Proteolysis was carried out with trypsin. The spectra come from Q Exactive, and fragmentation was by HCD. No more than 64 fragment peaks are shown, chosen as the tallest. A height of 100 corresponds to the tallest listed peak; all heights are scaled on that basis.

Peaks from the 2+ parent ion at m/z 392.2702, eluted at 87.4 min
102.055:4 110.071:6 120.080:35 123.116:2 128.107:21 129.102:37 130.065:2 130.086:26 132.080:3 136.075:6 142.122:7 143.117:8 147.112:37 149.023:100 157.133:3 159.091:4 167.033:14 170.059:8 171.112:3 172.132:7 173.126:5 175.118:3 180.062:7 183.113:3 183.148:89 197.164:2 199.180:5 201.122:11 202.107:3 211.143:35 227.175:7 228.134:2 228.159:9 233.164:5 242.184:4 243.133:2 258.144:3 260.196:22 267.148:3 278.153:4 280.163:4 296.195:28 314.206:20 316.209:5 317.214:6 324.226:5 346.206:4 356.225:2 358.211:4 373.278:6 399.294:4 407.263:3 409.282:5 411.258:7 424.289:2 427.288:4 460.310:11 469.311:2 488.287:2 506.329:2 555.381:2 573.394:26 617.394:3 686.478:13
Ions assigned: y1-H2O at 129.102 | y1-NH3 at 130.086 | y1 at 147.112 | a2 at 183.148 | b2 at 211.143 | y2-H2O at 242.184 | y2 at 260.196 | internal-LLS-H2O at 296.195 | internal-LLS at 314.206 | b3 at 324.226 | internal-LLLS at 427.288 | y4 at 460.310 | b5-H2O at 506.329 | y5-H2O at 555.381 | y5 at 573.394 | y6 at 686.478
Top hit: PLLLSIK
Assignment confidence: tentative
Not ruled out: IPLSILK (speculative)
More than one peptide fits the precursor and some of the fragments.
Measured neutral mass: 782.526 Da